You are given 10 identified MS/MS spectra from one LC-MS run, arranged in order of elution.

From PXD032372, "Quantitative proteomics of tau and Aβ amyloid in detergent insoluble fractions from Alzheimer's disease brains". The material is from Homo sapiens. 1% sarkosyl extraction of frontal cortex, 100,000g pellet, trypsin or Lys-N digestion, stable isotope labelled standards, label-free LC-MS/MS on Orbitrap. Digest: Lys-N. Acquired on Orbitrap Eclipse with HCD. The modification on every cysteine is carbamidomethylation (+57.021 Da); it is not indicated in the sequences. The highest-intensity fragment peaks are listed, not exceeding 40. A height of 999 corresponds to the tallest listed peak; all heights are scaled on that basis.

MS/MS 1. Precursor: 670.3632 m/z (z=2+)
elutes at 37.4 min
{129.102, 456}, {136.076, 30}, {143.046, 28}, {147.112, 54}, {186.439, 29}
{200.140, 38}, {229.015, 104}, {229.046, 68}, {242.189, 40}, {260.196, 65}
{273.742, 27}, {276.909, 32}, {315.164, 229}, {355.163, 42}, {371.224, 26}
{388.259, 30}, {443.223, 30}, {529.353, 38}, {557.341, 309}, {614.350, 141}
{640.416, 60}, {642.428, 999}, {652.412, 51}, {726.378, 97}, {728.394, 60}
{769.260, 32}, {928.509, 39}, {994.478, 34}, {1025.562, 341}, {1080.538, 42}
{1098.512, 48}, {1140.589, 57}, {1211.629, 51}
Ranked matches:
#1 KADPSLNPEQLK: secure, 99%
Share of listed intensity explained: 47%
Identified fragments:
{129.102, 456} [y1-H2O], {136.076, 30} [unknown], {143.046, 28} [unknown], {147.112, 54} [y1], {186.439, 29} [unknown]
{200.140, 38} [b2], {229.015, 104} [unknown], {229.046, 68} [unknown], {242.189, 40} [unknown], {260.196, 65} [y2]
{273.742, 27} [unknown], {276.909, 32} [unknown], {315.164, 229} [b3], {355.163, 42} [internal PEQ], {371.224, 26} [y3-NH3]
{388.259, 30} [y3], {443.223, 30} [unknown], {529.353, 38} [unknown], {557.341, 309} [unknown], {614.350, 141} [y5]
{640.416, 60} [unknown], {642.428, 999} [unknown], {652.412, 51} [unknown], {726.378, 97} [b7], {728.394, 60} [y6]
{769.260, 32} [unknown], {928.509, 39} [y8], {994.478, 34} [unknown], {1025.562, 341} [y9], {1080.538, 42} [b10]
{1098.512, 48} [unknown], {1140.589, 57} [y10], {1211.629, 51} [y11]

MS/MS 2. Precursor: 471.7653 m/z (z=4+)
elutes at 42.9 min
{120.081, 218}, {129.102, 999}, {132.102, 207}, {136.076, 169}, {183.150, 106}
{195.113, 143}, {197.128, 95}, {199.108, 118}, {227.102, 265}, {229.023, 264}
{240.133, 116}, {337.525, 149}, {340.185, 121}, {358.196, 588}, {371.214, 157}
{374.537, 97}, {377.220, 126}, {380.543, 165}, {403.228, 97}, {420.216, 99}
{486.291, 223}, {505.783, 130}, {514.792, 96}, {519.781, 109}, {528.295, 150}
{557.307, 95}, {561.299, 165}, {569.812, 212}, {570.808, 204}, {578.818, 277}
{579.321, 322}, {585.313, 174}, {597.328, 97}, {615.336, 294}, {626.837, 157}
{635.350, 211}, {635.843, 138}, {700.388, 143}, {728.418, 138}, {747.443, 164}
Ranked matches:
#1 KVDKEGRELTLEKPEL: probable, 90%
Share of listed intensity explained: 35%
Identified fragments:
{120.081, 218} [unknown], {129.102, 999} [unknown], {132.102, 207} [y1], {136.076, 169} [unknown], {183.150, 106} [unknown]
{195.113, 143} [unknown], {197.128, 95} [unknown], {199.108, 118} [unknown], {227.102, 265} [unknown], {229.023, 264} [unknown]
{240.133, 116} [unknown], {337.525, 149} [unknown], {340.185, 121} [y3-H2O], {358.196, 588} [y3], {371.214, 157} [unknown]
{374.537, 97} [unknown], {377.220, 126} [unknown], {380.543, 165} [unknown], {403.228, 97} [unknown], {420.216, 99} [unknown]
{486.291, 223} [y4], {505.783, 130} [unknown], {514.792, 96} [unknown], {519.781, 109} [b9-NH3^2], {528.295, 150} [b9^2]
{557.307, 95} [unknown], {561.299, 165} [unknown], {569.812, 212} [b10-H2O^2], {570.808, 204} [unknown], {578.818, 277} [b10^2]
{579.321, 322} [b10^2 M+1], {585.313, 174} [unknown], {597.328, 97} [y5-H2O], {615.336, 294} [y5], {626.837, 157} [unknown]
{635.350, 211} [unknown], {635.843, 138} [unknown], {700.388, 143} [unknown], {728.418, 138} [y6], {747.443, 164} [unknown]

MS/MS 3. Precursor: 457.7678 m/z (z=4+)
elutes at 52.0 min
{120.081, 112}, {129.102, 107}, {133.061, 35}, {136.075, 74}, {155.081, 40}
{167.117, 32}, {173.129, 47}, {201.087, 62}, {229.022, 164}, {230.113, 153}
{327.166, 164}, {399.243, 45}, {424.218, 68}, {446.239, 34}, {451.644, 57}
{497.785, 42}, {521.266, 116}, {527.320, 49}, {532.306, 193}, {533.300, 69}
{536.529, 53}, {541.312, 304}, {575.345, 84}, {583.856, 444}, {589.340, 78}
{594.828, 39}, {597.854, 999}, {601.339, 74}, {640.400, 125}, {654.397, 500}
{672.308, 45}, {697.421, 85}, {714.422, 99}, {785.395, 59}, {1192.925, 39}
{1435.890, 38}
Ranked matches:
#1 KPRTARGGGLSLLPPPPGG: probable, 90%
Share of listed intensity explained: 57%
Identified fragments:
{120.081, 112} [unknown], {129.102, 107} [unknown], {133.061, 35} [y2], {136.075, 74} [unknown], {155.081, 40} [internal PG]
{167.117, 32} [unknown], {173.129, 47} [unknown], {201.087, 62} [unknown], {229.022, 164} [unknown], {230.113, 153} [y3]
{327.166, 164} [y4], {399.243, 45} [unknown], {424.218, 68} [y5], {446.239, 34} [internal PPPPG], {451.644, 57} [unknown]
{497.785, 42} [unknown], {521.266, 116} [y6], {527.320, 49} [unknown], {532.306, 193} [b11-H2O^2], {533.300, 69} [unknown]
{536.529, 53} [unknown], {541.312, 304} [b11^2], {575.345, 84} [unknown], {583.856, 444} [unknown], {589.340, 78} [b12-NH3^2]
{594.828, 39} [unknown], {597.854, 999} [b12^2], {601.339, 74} [unknown], {640.400, 125} [unknown], {654.397, 500} [b13^2]
{672.308, 45} [unknown], {697.421, 85} [unknown], {714.422, 99} [unknown], {785.395, 59} [unknown], {1192.925, 39} [unknown]
{1435.890, 38} [unknown]

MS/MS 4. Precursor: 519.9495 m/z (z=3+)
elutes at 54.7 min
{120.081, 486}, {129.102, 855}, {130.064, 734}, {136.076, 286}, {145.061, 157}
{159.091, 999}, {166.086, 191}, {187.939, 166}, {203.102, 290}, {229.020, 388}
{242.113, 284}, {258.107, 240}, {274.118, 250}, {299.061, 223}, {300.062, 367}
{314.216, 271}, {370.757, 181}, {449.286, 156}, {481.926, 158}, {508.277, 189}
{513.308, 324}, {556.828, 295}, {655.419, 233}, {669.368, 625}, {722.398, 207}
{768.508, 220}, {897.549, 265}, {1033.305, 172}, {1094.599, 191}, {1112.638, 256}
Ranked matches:
#1 KGRTVIIEQSWGSP: probable, 90%
Share of listed intensity explained: 46%
Identified fragments:
{120.081, 486} [unknown], {129.102, 855} [unknown], {130.064, 734} [unknown], {136.076, 286} [unknown], {145.061, 157} [internal GS]
{159.091, 999} [W immonium], {166.086, 191} [unknown], {187.939, 166} [unknown], {203.102, 290} [y2], {229.020, 388} [unknown]
{242.113, 284} [y3-H2O], {258.107, 240} [internal EQ], {274.118, 250} [internal SW], {299.061, 223} [unknown], {300.062, 367} [unknown]
{314.216, 271} [unknown], {370.757, 181} [unknown], {449.286, 156} [unknown], {481.926, 158} [unknown], {508.277, 189} [unknown]
{513.308, 324} [b9^2], {556.828, 295} [b10^2], {655.419, 233} [b6], {669.368, 625} [b12-H2O^2], {722.398, 207} [unknown]
{768.508, 220} [b7], {897.549, 265} [b8], {1033.305, 172} [unknown], {1094.599, 191} [unknown], {1112.638, 256} [b10]

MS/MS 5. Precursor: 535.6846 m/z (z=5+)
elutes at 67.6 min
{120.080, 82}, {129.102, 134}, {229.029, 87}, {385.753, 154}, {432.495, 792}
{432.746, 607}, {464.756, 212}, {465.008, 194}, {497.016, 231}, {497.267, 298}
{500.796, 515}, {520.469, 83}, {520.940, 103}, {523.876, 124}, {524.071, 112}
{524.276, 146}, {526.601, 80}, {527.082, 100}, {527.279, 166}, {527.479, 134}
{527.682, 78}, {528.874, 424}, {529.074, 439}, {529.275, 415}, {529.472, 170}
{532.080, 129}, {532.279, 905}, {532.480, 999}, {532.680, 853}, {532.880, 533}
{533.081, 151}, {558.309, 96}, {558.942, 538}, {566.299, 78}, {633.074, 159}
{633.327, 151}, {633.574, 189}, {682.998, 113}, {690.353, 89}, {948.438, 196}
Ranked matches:
#1 KERFEEEARLRDDTEAAIRALR: probable, 90%
Share of listed intensity explained: 47%
Identified fragments:
{120.080, 82} [F immonium], {129.102, 134} [unknown], {229.029, 87} [unknown], {385.753, 154} [y7^2], {432.495, 792} [unknown]
{432.746, 607} [unknown], {464.756, 212} [unknown], {465.008, 194} [unknown], {497.016, 231} [unknown], {497.267, 298} [unknown]
{500.796, 515} [y9^2], {520.469, 83} [unknown], {520.940, 103} [unknown], {523.876, 124} [unknown], {524.071, 112} [unknown]
{524.276, 146} [unknown], {526.601, 80} [unknown], {527.082, 100} [unknown], {527.279, 166} [unknown], {527.479, 134} [unknown]
{527.682, 78} [unknown], {528.874, 424} [unknown], {529.074, 439} [unknown], {529.275, 415} [unknown], {529.472, 170} [unknown]
{532.080, 129} [precursor-H2O^5], {532.279, 905} [precursor-NH3^5], {532.480, 999} [precursor-NH3^5 M+1], {532.680, 853} [precursor-NH3^5 M+2], {532.880, 533} [precursor-NH3^5 M+3]
{533.081, 151} [unknown], {558.309, 96} [y10^2], {558.942, 538} [b13^3], {566.299, 78} [unknown], {633.074, 159} [unknown]
{633.327, 151} [unknown], {633.574, 189} [unknown], {682.998, 113} [b17^3], {690.353, 89} [b5], {948.438, 196} [b7]

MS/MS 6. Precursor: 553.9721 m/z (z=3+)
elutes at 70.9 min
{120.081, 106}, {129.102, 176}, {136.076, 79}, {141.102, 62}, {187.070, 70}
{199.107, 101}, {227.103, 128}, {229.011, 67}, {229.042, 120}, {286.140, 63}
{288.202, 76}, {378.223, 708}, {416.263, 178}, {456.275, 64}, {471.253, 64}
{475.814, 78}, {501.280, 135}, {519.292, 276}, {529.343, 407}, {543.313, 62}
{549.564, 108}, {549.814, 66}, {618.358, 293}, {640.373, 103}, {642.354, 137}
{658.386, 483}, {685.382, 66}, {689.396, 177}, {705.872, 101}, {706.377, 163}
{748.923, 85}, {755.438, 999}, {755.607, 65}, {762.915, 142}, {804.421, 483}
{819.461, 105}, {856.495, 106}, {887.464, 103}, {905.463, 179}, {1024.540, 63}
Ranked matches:
#1 KGFSVVADTPELQRI: secure, 99%
Share of listed intensity explained: 73%
Identified fragments:
{120.081, 106} [F immonium], {129.102, 176} [unknown], {136.076, 79} [unknown], {141.102, 62} [unknown], {187.070, 70} [internal AD]
{199.107, 101} [internal TP], {227.103, 128} [internal PE], {229.011, 67} [unknown], {229.042, 120} [unknown], {286.140, 63} [internal VAD]
{288.202, 76} [y2], {378.223, 708} [y6^2], {416.263, 178} [y3], {456.275, 64} [unknown], {471.253, 64} [unknown]
{475.814, 78} [unknown], {501.280, 135} [b5-H2O], {519.292, 276} [b5], {529.343, 407} [y4], {543.313, 62} [unknown]
{549.564, 108} [unknown], {549.814, 66} [unknown], {618.358, 293} [b6], {640.373, 103} [y5-H2O], {642.354, 137} [unknown]
{658.386, 483} [y5], {685.382, 66} [unknown], {689.396, 177} [b7], {705.872, 101} [unknown], {706.377, 163} [unknown]
{748.923, 85} [unknown], {755.438, 999} [y6], {755.607, 65} [unknown], {762.915, 142} [unknown], {804.421, 483} [b8]
{819.461, 105} [unknown], {856.495, 106} [unknown], {887.464, 103} [b9-H2O], {905.463, 179} [b9], {1024.540, 63} [y9-H2O]

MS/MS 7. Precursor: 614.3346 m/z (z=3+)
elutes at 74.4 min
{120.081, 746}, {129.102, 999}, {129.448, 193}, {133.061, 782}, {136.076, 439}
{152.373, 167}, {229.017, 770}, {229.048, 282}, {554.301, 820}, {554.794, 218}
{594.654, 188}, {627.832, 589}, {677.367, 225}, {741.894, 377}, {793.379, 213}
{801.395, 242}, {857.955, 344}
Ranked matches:
#1 KTQHGVLSQQFVELIN: probable, 90%
Share of listed intensity explained: 47%
Identified fragments:
{120.081, 746} [F immonium], {129.102, 999} [unknown], {129.448, 193} [unknown], {133.061, 782} [y1], {136.076, 439} [unknown]
{152.373, 167} [unknown], {229.017, 770} [unknown], {229.048, 282} [unknown], {554.301, 820} [b10^2], {554.794, 218} [unknown]
{594.654, 188} [unknown], {627.832, 589} [b11^2], {677.367, 225} [b12^2], {741.894, 377} [b13^2], {793.379, 213} [unknown]
{801.395, 242} [unknown], {857.955, 344} [unknown]

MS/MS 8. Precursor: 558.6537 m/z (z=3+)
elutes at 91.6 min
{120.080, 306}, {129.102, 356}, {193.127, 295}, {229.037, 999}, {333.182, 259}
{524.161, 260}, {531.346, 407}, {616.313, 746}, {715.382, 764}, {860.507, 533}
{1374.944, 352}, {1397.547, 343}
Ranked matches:
#1 KCVDLVVSELATVIK: probable, 90%
Share of listed intensity explained: 50%
Identified fragments:
{120.080, 306} [unknown], {129.102, 356} [y1-H2O], {193.127, 295} [unknown], {229.037, 999} [unknown], {333.182, 259} [unknown]
{524.161, 260} [unknown], {531.346, 407} [y5], {616.313, 746} [b5], {715.382, 764} [b6], {860.507, 533} [y8]
{1374.944, 352} [unknown], {1397.547, 343} [unknown]

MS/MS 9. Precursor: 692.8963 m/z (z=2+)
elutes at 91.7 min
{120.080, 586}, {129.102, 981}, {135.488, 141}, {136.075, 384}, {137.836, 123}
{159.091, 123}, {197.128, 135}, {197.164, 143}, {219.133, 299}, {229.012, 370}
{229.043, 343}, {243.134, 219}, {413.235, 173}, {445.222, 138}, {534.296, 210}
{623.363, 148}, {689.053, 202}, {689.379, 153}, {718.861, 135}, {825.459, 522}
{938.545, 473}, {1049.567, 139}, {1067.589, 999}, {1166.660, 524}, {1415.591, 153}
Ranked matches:
#1 KVGCPVLALEVLS: probable, 90%
Share of listed intensity explained: 47%
Identified fragments:
{120.080, 586} [unknown], {129.102, 981} [unknown], {135.488, 141} [unknown], {136.075, 384} [unknown], {137.836, 123} [unknown]
{159.091, 123} [unknown], {197.128, 135} [internal PV], {197.164, 143} [unknown], {219.133, 299} [y2], {229.012, 370} [unknown]
{229.043, 343} [unknown], {243.134, 219} [internal LE], {413.235, 173} [b8^2], {445.222, 138} [b4], {534.296, 210} [b10^2]
{623.363, 148} [unknown], {689.053, 202} [unknown], {689.379, 153} [unknown], {718.861, 135} [unknown], {825.459, 522} [b8]
{938.545, 473} [b9], {1049.567, 139} [unknown], {1067.589, 999} [b10], {1166.660, 524} [b11], {1415.591, 153} [unknown]

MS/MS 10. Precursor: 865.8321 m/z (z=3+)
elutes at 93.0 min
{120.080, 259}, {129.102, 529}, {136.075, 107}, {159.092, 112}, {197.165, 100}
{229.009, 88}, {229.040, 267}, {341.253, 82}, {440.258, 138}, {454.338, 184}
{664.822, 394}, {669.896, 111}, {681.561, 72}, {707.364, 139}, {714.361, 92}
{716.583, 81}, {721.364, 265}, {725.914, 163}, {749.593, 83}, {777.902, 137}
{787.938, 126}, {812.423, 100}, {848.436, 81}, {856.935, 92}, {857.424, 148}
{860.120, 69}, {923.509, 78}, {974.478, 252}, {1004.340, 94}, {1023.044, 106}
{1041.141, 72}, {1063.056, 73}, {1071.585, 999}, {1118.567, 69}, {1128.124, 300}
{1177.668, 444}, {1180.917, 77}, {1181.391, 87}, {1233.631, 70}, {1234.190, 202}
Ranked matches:
#1 KLVLPSLISSRIYVVDVGSEPRAP: probable, 90%
Share of listed intensity explained: 39%
Identified fragments:
{120.080, 259} [unknown], {129.102, 529} [unknown], {136.075, 107} [Y immonium], {159.092, 112} [unknown], {197.165, 100} [unknown]
{229.009, 88} [unknown], {229.040, 267} [unknown], {341.253, 82} [b3], {440.258, 138} [y4], {454.338, 184} [b4]
{664.822, 394} [unknown], {669.896, 111} [unknown], {681.561, 72} [unknown], {707.364, 139} [unknown], {714.361, 92} [unknown]
{716.583, 81} [unknown], {721.364, 265} [unknown], {725.914, 163} [unknown], {749.593, 83} [unknown], {777.902, 137} [unknown]
{787.938, 126} [unknown], {812.423, 100} [y8], {848.436, 81} [unknown], {856.935, 92} [unknown], {857.424, 148} [unknown]
{860.120, 69} [unknown], {923.509, 78} [unknown], {974.478, 252} [unknown], {1004.340, 94} [unknown], {1023.044, 106} [y19^2]
{1041.141, 72} [unknown], {1063.056, 73} [y20-NH3^2], {1071.585, 999} [y20^2], {1118.567, 69} [unknown], {1128.124, 300} [y21^2]
{1177.668, 444} [y22^2], {1180.917, 77} [unknown], {1181.391, 87} [unknown], {1233.631, 70} [unknown], {1234.190, 202} [y23^2]